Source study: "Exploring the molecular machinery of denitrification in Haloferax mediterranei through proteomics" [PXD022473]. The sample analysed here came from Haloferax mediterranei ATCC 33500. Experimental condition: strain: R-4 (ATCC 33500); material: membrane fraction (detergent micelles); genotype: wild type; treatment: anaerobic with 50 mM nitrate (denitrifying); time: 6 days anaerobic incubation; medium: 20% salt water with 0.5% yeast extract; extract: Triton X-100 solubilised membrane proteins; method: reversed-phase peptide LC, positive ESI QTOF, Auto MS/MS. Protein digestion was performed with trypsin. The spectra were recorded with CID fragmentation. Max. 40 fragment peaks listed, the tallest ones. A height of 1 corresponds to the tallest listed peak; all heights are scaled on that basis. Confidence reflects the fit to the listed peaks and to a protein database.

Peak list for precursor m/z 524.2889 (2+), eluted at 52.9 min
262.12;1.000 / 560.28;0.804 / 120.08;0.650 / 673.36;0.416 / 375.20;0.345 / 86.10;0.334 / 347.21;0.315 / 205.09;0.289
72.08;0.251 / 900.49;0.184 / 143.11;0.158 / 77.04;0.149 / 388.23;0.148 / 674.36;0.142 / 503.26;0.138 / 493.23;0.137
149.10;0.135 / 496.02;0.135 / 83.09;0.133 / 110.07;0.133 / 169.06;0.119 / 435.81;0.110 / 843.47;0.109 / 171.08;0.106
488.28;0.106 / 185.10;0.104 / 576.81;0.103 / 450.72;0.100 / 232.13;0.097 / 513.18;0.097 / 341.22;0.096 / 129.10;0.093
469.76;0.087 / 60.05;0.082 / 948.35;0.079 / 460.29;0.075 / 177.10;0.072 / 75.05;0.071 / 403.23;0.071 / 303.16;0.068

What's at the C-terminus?
Arginine, written R.

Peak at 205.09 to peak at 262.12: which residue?
Delta = 57.03; match: glycine (G) (residue mass 57.02).

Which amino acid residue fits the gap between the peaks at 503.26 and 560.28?
The gap equals 57.02 and corresponds to glycine (G), which has a residue mass of 57.02.

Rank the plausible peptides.
FGGLIGDNVR
Match confidence: 0.90

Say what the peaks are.
m/z 262.12: b3
m/z 560.28: y5
m/z 120.08: immonium F
m/z 673.36: y6
m/z 375.20: b4
m/z 86.10: immonium L/I
m/z 347.21: a4
m/z 205.09: b2
m/z 72.08: immonium V
m/z 900.49: y9
m/z 388.23: y3
m/z 503.26: y4
m/z 843.47: y8
m/z 488.28: b5
m/z 341.22: int GGLI
m/z 460.29: a5
m/z 177.10: a2

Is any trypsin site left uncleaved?
No site was missed.

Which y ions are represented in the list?
y3, y4, y5, y6, y8 and y9.

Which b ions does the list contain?
b2, b3, b4 and b5.